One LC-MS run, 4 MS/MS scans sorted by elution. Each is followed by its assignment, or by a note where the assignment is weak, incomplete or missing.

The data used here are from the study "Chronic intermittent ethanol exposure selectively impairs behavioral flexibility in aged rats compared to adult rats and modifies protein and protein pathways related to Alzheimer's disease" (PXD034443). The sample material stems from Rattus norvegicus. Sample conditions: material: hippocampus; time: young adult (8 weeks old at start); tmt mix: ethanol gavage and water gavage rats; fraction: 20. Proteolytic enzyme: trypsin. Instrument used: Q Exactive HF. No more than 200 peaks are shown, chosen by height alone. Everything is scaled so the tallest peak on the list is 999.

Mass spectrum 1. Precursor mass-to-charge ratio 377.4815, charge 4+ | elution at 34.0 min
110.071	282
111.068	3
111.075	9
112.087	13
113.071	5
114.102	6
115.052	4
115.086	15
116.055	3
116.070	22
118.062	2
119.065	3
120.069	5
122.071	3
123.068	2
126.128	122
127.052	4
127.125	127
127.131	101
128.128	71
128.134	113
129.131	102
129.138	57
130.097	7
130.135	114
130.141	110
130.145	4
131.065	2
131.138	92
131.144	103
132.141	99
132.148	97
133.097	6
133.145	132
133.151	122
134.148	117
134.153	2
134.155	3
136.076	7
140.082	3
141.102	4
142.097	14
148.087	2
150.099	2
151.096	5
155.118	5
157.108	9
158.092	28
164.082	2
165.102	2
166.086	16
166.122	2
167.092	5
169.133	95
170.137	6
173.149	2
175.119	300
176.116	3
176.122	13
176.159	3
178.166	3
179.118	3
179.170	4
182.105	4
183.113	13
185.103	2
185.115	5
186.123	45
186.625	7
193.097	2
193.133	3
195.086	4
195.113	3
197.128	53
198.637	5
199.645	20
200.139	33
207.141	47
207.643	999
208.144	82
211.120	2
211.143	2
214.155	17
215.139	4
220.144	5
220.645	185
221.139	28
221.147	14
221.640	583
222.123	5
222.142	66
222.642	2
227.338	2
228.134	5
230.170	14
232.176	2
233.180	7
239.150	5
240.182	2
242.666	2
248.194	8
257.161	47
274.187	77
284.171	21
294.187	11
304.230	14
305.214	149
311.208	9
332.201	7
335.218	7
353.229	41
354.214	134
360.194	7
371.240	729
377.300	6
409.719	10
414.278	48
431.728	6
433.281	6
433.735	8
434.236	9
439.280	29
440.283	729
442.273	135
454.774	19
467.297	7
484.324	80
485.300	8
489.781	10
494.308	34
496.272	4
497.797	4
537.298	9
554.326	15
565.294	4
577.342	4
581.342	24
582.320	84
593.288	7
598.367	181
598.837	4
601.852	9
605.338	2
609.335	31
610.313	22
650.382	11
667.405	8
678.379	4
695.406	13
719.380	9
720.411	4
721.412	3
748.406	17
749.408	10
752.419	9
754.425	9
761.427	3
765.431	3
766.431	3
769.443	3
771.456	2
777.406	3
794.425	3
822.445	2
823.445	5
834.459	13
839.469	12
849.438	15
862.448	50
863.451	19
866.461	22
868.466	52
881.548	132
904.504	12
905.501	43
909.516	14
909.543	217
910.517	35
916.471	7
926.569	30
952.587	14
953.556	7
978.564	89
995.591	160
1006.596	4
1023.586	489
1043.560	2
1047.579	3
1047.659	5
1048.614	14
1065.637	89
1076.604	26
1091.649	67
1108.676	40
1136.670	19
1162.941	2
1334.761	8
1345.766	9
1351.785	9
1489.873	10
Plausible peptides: {"(tmtpro)-QGLERLLPVR and a sodium ion in place of a proton (+21.982 Da), position not fixed by the fragments": "outside chance"}
Ions assigned:
371.240 → y3
1023.586 → b6
175.119 → y1
995.591 → a6
305.214 → whole tag
354.214 → y3-NH3
133.145 → reporter ion
127.125 → reporter ion
133.151 → reporter ion
126.128 → reporter ion
134.148 → reporter ion
130.135 → reporter ion
128.134 → reporter ion
130.141 → reporter ion
131.144 → reporter ion
129.131 → reporter ion
127.131 → reporter ion
132.141 → reporter ion
132.148 → reporter ion
131.138 → reporter ion
484.324 → y4
274.187 → y2
128.128 → reporter ion
129.138 → reporter ion
257.161 → y2-NH3
186.123 → y3 2+
353.229 → y3-H2O
1108.676 → a7
158.092 → y1-NH3
1136.670 → b7
112.087 → R-NH3 immonium
176.122 → y1 13C
157.108 → y1-H2O
467.297 → y4-NH3
186.625 → y3 2+ 13C
130.145 → reporter ion
134.155 → reporter ion
242.666 → y4 2+
134.153 → reporter ion

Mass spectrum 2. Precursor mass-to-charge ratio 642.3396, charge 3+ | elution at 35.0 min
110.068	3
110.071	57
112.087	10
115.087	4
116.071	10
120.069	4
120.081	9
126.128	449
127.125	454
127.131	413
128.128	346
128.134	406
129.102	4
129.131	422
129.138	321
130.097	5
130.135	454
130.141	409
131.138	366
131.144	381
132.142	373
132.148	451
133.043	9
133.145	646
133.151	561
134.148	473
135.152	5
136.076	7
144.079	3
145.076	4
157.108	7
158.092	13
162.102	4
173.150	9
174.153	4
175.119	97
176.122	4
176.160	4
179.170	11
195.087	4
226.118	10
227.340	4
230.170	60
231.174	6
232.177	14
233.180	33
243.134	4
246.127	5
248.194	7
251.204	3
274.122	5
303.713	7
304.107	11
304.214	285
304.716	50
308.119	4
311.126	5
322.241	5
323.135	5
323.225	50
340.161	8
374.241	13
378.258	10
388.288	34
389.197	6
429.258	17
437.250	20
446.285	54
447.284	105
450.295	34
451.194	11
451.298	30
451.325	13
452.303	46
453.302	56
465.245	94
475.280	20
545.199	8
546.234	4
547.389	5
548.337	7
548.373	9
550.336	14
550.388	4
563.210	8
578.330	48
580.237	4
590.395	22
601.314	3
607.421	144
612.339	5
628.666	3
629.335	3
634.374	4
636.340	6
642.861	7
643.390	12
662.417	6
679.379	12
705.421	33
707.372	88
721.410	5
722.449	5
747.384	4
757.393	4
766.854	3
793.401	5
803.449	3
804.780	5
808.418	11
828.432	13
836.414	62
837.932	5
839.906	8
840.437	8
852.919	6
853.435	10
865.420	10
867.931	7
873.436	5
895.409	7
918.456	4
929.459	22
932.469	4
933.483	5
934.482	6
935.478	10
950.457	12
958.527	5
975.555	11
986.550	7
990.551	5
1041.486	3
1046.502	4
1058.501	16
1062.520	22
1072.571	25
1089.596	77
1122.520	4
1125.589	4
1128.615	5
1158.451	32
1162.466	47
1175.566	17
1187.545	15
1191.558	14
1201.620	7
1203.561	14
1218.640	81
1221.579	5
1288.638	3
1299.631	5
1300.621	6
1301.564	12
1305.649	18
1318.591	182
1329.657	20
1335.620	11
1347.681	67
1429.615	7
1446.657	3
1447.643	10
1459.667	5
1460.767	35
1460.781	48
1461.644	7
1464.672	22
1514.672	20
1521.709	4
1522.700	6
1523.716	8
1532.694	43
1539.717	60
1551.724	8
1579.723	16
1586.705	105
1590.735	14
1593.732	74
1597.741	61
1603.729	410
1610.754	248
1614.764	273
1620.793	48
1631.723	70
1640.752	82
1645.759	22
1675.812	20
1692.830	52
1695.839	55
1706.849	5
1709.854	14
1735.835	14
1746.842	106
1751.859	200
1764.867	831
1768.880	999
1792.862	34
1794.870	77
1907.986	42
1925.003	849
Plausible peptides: {"(tmtpro)-C(cam)LEENN(-nh3)GVDK(tmtpro)R": "uncertain", "(tmtpro)-C(cam)IEENN(-nh3)GVDK(tmtpro)R": "outside chance"}
The I/L forms fit the peaks equally well.
Ions assigned, assuming the first:
1925.003 → p
133.145 → reporter ion
133.151 → reporter ion
134.148 → reporter ion
130.135 → reporter ion
127.125 → reporter ion
132.148 → reporter ion
126.128 → reporter ion
129.131 → reporter ion
127.131 → reporter ion
130.141 → reporter ion
128.134 → reporter ion
131.144 → reporter ion
132.142 → reporter ion
131.138 → reporter ion
128.128 → reporter ion
129.138 → reporter ion
304.214 → y2 2+
1318.591 → b9
607.421 → y2
175.119 → y1
465.245 → b1
707.372 → b3
1218.640 → y8
1089.596 → y7
1347.681 → y9
836.414 → b4
304.716 → y2 2+ 13C
578.330 → b2
1460.767 → y10
705.421 → y3-NH3
1072.571 → y7-NH3
590.395 → y2-NH3
437.250 → a1
1175.566 → a8
550.336 → a2
1203.561 → b8
158.092 → y1-NH3
1301.564 → b9-NH3
679.379 → a3
950.457 → b5
975.555 → y6
808.418 → a4
112.087 → R-NH3 immonium
133.043 → C(cam) immonium
1201.620 → y8-NH3
157.108 → y1-H2O
636.340 → p-H2O 3+
135.152 → reporter ion
958.527 → y6-NH3
722.449 → y3
176.122 → y1 13C
601.314 → y8-NH3 2+

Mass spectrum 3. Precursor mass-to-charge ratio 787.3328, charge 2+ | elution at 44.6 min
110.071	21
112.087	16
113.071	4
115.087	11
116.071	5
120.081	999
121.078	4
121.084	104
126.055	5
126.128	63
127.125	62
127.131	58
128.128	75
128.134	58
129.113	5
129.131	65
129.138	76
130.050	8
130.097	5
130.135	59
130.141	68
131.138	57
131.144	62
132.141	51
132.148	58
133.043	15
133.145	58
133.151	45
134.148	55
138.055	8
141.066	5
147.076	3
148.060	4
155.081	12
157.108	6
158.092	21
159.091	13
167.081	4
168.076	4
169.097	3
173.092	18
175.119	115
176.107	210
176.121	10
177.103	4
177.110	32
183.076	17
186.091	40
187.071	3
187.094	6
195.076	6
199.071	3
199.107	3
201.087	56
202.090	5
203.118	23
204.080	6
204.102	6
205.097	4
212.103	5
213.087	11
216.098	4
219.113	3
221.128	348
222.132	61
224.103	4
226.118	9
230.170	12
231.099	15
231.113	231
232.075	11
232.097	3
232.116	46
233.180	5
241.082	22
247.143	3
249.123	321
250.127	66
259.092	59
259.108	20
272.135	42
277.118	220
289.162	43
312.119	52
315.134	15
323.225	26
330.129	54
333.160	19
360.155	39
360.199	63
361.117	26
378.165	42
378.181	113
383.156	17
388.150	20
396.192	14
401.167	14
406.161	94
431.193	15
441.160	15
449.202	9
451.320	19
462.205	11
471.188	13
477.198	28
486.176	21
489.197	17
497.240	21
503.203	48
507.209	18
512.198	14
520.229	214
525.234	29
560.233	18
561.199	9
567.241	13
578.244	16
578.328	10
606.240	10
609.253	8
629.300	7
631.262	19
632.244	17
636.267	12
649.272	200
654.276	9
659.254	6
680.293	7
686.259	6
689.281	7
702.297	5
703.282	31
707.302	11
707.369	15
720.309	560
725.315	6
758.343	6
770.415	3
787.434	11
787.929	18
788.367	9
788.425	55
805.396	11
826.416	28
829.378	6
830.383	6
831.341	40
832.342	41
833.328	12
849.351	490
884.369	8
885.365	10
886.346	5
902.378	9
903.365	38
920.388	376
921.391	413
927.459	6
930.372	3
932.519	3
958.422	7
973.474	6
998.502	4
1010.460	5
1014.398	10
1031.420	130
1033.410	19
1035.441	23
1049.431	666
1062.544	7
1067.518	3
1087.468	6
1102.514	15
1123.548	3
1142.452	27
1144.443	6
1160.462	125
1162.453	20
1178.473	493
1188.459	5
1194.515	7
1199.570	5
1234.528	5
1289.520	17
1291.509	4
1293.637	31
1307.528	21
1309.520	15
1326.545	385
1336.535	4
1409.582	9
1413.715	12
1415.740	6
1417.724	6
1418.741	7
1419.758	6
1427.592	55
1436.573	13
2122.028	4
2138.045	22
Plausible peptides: {"FTFEEAEAEC(cam)ANR": "secure"}
Bonds covered: 11 of 12
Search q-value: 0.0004
Protein: Versican core protein (Fragments) (Vcan, Q9ERB4)
Ions assigned:
120.081 → F immonium
1049.431 → y9
720.309 → y6
1178.473 → y10
849.351 → y7
921.391 → y8 13C
920.388 → y8
221.128 → a2
249.123 → b2
231.113 → b2-H2O
277.118 → int FE
520.229 → y4
649.272 → y5
1031.420 → y9-H2O
1160.462 → y10-H2O
175.119 → y1
378.181 → b3-H2O
121.084 → F immonium 13C
406.161 → int FEE
129.138 → reporter ion
128.128 → reporter ion
130.141 → reporter ion
250.127 → b2 13C
129.131 → reporter ion
360.199 → y3
126.128 → reporter ion
131.144 → reporter ion
127.125 → reporter ion
222.132 → a2 13C
259.092 → int EE
130.135 → reporter ion
128.134 → reporter ion
132.148 → reporter ion
133.145 → reporter ion
127.131 → reporter ion
131.138 → reporter ion
201.087 → int EA
134.148 → reporter ion
330.129 → int EEA
312.119 → int EEA-H2O
132.141 → reporter ion
503.203 → y4-NH3
232.116 → b2-H2O 13C
133.151 → reporter ion
289.162 → y2
378.165 → int TFE
272.135 → y2-NH3
832.342 → y7-H2O 13C
831.341 → y7-H2O
360.155 → int TFE-H2O
903.365 → y8-NH3
703.282 → y6-NH3
525.234 → b4
477.198 → int FEEA
361.117 → int AEC(cam)
241.082 → int EE-H2O
1307.528 → y11-H2O
497.240 → a4
158.092 → y1-NH3
259.108 → int FE-H2O
388.150 → int FEE-H2O
631.262 → y5-H2O
173.092 → int EA-CO
507.209 → int TFEE
632.244 → y5-NH3
183.076 → int EA-H2O
112.087 → R-NH3 immonium
133.043 → C(cam) immonium
231.099 → int EE-CO
396.192 → b3
401.167 → int EAEA
636.267 → b5-H2O
707.302 → b6-H2O
232.075 → int C(cam)A
176.121 → y1 13C
654.276 → b5
902.378 → y8-H2O
157.108 → y1-H2O
725.315 → b6
204.080 → int C(cam)A-CO
702.297 → y6-H2O
202.090 → int EA 13C
129.113 → R immonium

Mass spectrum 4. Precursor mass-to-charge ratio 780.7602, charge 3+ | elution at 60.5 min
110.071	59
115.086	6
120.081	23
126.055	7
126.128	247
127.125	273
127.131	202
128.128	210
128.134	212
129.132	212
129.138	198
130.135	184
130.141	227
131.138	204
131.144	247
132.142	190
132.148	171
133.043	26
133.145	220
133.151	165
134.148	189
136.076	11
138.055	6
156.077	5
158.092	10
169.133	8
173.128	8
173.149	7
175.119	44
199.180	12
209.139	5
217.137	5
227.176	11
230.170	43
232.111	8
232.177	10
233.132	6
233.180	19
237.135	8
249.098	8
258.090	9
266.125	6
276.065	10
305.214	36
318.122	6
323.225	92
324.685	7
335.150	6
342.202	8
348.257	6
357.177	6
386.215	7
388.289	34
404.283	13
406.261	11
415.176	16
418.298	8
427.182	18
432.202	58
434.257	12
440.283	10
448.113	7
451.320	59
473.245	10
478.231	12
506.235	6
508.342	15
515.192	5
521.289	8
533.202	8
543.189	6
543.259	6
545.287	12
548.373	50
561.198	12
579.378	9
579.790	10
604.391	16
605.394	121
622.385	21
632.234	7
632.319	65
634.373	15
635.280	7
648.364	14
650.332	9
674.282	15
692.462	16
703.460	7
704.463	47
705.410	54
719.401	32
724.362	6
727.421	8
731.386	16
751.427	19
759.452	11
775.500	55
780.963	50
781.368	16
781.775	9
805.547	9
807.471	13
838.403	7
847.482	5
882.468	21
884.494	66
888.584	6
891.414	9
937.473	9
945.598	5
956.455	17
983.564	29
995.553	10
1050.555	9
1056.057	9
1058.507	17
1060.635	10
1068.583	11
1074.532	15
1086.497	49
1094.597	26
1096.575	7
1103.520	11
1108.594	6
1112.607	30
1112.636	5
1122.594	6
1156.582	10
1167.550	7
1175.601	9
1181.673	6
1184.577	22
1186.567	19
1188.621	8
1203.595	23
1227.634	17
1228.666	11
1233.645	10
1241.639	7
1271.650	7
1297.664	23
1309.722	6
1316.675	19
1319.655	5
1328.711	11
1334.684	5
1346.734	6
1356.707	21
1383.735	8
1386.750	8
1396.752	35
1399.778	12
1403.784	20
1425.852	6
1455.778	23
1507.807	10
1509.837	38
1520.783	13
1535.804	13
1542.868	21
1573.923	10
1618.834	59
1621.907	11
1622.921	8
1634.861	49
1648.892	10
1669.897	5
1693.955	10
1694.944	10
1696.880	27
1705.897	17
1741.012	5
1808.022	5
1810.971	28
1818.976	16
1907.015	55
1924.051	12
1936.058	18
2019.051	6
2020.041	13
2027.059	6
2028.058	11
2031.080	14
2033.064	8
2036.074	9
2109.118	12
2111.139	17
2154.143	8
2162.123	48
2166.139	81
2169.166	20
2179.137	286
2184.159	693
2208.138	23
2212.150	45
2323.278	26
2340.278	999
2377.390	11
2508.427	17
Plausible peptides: {"(tmtpro)-ESLAPPGRDEVPGSLLGQGR as its M+1 isotope": "probable"}
Bonds covered: 11 of 19
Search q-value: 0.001
Ions assigned:
127.125 → reporter ion
126.128 → reporter ion
131.144 → reporter ion
130.141 → reporter ion
133.145 → reporter ion
129.132 → reporter ion
128.134 → reporter ion
128.128 → reporter ion
131.138 → reporter ion
127.131 → reporter ion
129.138 → reporter ion
132.142 → reporter ion
134.148 → reporter ion
130.135 → reporter ion
132.148 → reporter ion
133.151 → reporter ion
884.494 → y9
705.410 → b4
1634.861 → y16
175.119 → y1
305.214 → whole tag
1112.607 → y11
983.564 → y10
1696.880 → b14
1094.597 → y11-H2O
1455.778 → b11
1356.707 → b10
1705.897 → y17
1227.634 → y12
1818.976 → y18
634.373 → b3
1520.783 → y15-NH3
1535.804 → b12-NH3
434.257 → b1
1328.711 → a10
406.261 → a1
158.092 → y1-NH3
1383.735 → y13
521.289 → b2
1112.636 → b8